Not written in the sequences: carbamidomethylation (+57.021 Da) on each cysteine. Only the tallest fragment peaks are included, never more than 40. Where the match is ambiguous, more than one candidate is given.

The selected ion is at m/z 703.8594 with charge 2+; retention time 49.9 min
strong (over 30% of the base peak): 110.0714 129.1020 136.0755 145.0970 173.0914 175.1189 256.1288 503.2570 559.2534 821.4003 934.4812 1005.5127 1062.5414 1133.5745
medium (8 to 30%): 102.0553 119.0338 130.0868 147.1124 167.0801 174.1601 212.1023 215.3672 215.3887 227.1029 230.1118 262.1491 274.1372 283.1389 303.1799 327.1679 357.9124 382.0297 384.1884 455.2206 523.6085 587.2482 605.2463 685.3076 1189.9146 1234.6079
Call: TATAGAISELTESR
ID confidence: 0.99
PTMs: none; Molecular formula: C57H99N17O24; Calculated mass: 1405.7049 Da; Intensity explained: 60%; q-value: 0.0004; Protein's organism: Homo sapiens
Peaks accounted for: 102.0553 = immonium E; 145.0970 = a2; 173.0914 = b2; 175.1189 = y1; 212.1023 = internal TAG-H2O; 230.1118 = internal TAG; 256.1288 = b3-H2O; 262.1491 = y2; 274.1372 = b3; 327.1679 = b4-H2O; 384.1884 = b5-H2O; 455.2206 = b6-H2O; 503.2570 = y9 2+; 821.4003 = y7; 934.4812 = y8; 1005.5127 = y9; 1062.5414 = y10; 1133.5745 = y11; 1234.6079 = y12

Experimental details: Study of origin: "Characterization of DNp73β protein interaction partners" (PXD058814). The sample was taken from Homo sapiens. Sample conditions: strain: Saos-2; material: cells; genotype: adenoviral overexpression of DNp73beta; extract: co-immunoprecipitate. Protein digestion was performed with trypsin. Mass spectrometer Q Exactive HF, fragmentation HCD.